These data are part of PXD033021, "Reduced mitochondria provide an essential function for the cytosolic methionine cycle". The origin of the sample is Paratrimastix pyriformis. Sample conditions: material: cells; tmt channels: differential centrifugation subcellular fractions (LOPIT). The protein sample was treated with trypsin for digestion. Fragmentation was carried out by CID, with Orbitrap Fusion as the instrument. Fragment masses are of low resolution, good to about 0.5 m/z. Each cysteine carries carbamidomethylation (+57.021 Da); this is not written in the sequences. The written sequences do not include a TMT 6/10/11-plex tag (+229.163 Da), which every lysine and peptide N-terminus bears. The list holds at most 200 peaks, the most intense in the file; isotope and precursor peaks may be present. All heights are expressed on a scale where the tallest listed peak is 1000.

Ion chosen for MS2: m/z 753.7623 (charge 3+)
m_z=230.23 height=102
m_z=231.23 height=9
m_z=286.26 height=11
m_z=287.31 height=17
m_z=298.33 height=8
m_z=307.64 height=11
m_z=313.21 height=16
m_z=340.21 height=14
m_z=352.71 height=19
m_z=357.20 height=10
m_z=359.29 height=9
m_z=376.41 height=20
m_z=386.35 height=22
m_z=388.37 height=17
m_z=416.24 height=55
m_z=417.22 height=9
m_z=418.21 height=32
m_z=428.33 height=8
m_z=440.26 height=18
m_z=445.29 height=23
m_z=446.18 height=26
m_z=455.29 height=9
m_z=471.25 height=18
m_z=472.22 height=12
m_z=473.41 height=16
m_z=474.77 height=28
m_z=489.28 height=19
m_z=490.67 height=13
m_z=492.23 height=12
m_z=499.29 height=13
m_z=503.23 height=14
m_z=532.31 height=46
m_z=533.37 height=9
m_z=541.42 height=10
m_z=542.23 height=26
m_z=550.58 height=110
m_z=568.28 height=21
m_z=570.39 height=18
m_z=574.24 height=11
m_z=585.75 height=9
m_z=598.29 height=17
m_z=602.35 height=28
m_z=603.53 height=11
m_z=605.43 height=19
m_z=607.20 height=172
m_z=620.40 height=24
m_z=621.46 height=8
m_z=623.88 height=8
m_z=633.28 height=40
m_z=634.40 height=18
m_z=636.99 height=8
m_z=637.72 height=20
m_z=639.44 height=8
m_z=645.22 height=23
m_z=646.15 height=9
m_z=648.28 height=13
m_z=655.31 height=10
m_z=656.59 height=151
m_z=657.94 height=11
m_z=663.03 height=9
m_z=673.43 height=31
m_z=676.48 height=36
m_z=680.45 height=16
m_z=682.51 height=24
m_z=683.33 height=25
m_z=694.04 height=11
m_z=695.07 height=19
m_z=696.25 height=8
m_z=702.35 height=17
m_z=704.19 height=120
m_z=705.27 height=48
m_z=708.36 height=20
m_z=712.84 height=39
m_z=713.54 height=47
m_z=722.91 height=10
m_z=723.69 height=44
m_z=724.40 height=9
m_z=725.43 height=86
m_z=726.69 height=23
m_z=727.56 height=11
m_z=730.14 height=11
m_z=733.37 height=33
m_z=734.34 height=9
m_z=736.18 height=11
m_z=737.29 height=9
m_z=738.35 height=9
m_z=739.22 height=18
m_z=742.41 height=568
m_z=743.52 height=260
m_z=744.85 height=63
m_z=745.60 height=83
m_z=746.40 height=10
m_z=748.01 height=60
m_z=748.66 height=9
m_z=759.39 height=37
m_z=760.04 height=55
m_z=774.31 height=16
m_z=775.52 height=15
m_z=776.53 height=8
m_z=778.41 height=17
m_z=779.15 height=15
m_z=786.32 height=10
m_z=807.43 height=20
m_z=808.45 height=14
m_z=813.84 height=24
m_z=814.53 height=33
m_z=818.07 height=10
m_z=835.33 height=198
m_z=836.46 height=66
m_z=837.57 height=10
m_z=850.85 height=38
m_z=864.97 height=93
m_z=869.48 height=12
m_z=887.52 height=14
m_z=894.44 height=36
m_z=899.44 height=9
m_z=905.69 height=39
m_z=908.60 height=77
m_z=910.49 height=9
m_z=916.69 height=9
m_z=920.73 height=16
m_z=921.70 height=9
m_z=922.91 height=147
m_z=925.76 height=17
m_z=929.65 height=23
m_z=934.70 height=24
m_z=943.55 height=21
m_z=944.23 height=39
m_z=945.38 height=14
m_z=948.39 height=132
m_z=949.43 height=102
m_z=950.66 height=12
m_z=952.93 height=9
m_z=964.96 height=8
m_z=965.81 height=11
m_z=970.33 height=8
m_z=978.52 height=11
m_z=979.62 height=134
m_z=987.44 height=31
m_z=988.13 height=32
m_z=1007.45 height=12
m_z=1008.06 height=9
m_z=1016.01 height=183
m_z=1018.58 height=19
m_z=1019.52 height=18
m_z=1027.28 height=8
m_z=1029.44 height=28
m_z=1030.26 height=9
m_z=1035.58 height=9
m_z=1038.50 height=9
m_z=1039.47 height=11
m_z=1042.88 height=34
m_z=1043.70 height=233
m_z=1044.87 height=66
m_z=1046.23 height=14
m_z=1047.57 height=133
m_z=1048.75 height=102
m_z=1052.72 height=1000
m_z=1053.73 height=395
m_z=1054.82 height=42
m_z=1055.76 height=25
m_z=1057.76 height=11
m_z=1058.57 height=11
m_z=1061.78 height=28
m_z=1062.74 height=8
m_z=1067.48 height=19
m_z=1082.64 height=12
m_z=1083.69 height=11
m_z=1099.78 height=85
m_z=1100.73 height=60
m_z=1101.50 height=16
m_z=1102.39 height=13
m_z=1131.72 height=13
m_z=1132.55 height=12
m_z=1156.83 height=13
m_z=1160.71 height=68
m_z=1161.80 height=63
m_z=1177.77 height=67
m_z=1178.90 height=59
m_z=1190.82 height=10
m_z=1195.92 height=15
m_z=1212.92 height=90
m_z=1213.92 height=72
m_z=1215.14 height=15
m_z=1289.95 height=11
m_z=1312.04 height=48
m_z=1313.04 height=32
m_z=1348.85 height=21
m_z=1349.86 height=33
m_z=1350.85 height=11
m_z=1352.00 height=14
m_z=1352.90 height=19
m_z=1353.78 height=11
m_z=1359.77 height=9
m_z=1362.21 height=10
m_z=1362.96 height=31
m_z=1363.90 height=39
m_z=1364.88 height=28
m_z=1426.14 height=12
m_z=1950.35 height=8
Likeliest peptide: GEGCAMLVLKPLSAAQR 99%
Calculated mass: 2258.2645 Da
Share of listed intensity explained: 37%
Taxon: Paratrimastix pyriformis
Neutral mass: 2258.265 Da
Explained peaks:
mz,ion
532.31,y5
645.22,y6
742.41,y7
1099.78,y8
550.58,y8²⁺
1212.92,y9
607.20,y9²⁺
656.59,y10²⁺
922.91,y15²⁺
416.24,b2
633.28,b4
835.33,b6
948.39,b7
1047.57,b8
1160.71,b9
759.39,b10²⁺
864.97,b12²⁺
943.55,b14²⁺
725.43,y7-NH3
704.19,b5 or y11-H2O²⁺
417.22,b2 iso1
533.37,y5 iso1
634.40,b4 iso1
646.15,y6 iso1
743.52,y7 iso1
836.46,b6 iso1
949.43,b7 iso1
1048.75,b8 iso1
1100.73,y8 iso1
1161.80,b9 iso1
1213.92,y9 iso1